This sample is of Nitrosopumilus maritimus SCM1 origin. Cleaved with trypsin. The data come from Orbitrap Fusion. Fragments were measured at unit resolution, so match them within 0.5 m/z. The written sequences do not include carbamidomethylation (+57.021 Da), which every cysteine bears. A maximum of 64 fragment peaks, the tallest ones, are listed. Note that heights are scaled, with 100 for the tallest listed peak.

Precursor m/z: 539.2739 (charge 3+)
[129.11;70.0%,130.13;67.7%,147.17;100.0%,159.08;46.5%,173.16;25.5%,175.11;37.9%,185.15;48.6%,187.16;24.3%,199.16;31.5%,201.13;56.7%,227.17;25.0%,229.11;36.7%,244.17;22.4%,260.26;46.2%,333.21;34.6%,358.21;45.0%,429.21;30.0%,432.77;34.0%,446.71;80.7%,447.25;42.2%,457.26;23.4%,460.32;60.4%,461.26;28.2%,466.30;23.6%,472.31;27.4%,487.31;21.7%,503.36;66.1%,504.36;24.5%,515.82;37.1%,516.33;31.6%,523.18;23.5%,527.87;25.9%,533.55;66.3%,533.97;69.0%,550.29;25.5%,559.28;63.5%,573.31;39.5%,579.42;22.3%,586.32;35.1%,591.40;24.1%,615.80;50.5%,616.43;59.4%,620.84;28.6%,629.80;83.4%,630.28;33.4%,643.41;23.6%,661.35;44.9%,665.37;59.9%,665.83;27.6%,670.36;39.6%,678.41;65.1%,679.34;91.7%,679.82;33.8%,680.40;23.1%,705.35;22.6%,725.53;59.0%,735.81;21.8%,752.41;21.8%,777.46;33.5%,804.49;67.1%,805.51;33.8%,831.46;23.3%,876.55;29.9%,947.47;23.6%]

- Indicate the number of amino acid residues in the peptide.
  14 residues.

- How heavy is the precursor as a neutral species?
  M = (m/z − 1.00728) × 3 = 1614.800 Da.

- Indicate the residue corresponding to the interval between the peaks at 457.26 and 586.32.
  A gap of 129.06 fits glutamate (E), residue mass 129.04.

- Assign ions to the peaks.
  129.11 y1-H2O | 147.17 y1 | 159.08 imm. W | 201.13 a2 | 229.11 b2 | 333.21 y2 | 358.21 b3 | 457.26 b4 | 503.36 y4 | 504.36 y4 isotope | 515.82 y9++ | 533.55 precursor-H2O+++ | 586.32 b5 | 616.43 y5 | 620.84 y11-H2O++ | 629.80 y11++ | 665.37 b6-H2O | 735.81 b13++ | 804.49 y7 | 805.51 y7 isotope

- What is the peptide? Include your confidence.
  VEEVEPEGMIGLWK (confidence 0.99)

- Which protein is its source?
  Uncharacterized protein (Nmar_1081, A9A4J9), residues 74 to 87.

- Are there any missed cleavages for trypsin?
  Zero.

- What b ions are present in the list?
  b2, b3, b4, b5 and b13.

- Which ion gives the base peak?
  For m/z 147.17, the assignment is y1: the last residue (K), charge 1+.